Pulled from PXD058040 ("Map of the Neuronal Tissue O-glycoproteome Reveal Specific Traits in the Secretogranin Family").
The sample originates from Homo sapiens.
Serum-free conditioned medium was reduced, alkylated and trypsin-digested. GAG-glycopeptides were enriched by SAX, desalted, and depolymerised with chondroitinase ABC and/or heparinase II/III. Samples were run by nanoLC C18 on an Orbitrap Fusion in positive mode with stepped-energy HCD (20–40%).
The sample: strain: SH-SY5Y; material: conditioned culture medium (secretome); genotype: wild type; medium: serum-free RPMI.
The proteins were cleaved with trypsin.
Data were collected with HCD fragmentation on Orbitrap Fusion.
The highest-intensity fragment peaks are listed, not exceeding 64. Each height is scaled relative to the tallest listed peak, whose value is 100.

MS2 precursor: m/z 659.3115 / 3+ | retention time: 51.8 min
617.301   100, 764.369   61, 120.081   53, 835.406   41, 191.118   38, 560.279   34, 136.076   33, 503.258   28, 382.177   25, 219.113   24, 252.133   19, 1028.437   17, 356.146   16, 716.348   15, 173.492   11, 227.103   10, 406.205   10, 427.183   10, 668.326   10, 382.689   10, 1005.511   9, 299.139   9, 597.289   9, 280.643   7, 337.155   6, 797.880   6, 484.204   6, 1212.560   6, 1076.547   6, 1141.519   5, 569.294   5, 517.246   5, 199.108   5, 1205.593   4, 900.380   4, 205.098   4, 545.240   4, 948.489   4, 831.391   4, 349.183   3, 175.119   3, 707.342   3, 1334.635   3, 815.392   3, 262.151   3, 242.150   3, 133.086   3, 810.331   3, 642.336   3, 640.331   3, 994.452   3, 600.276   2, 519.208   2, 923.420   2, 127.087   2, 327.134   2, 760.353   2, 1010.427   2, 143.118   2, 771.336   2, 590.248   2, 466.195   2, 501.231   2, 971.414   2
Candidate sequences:
- AFYYPEEAGLAFGGPGSSR (99%)
Share of listed intensity explained: 91%; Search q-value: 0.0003; Protein: Dopamine beta-hydroxylase (DBH, P09172); Residues: 308-326; Neutral mass: 1974.913 Da
Identified fragments:
617.301   100 = y7+, 764.369   61 = y8+, 120.081   53 = F immonium, 835.406   41 = y9+, 191.118   38 = a2+, 560.279   34 = y6+, 136.076   33 = Y immonium, 503.258   28 = y5+, 382.177   25 = b3+, 219.113   24 = b2+, 252.133   19 = y5++, 1028.437   17 = b9+, 356.146   16 = internal-PEE, 716.348   15 = y15++, 173.492   11 = unassigned, 227.103   10 = internal-PE, 406.205   10 = y4+, 427.183   10 = internal-PEEA, 668.326   10 = unassigned, 382.689   10 = y8++, 1005.511   9 = y11+, 299.139   9 = internal-YY-CO, 597.289   9 = internal-PEEAGL, 280.643   7 = y6++, 337.155   6 = unassigned, 797.880   6 = y16++, 484.204   6 = internal-PEEAG, 1212.560   6 = b11+, 1076.547   6 = y12+, 1141.519   5 = b10+, 569.294   5 = unassigned, 517.246   5 = a4+, 199.108   5 = internal-PE-CO, 1205.593   4 = y13+, 900.380   4 = b7+, 205.098   4 = internal-FG, 545.240   4 = b4+, 948.489   4 = y10+, 831.391   4 = unassigned, 349.183   3 = y3+, 175.119   3 = y1+, 707.342   3 = y15-H2O++, 1334.635   3 = y14+, 815.392   3 = unassigned, 262.151   3 = y2+, 242.150   3 = internal-AGL, 133.086   3 = unassigned, 810.331   3 = unassigned, 642.336   3 = unassigned, 640.331   3 = unassigned, 994.452   3 = unassigned, 600.276   2 = y7-NH3+, 519.208   2 = internal-YPEE, 923.420   2 = unassigned, 127.087   2 = unassigned, 327.134   2 = internal-YY, 760.353   2 = unassigned, 1010.427   2 = b9-H2O+, 143.118   2 = unassigned, 771.336   2 = b6+, 590.248   2 = unassigned, 466.195   2 = unassigned, 501.231   2 = unassigned, 971.414   2 = b8+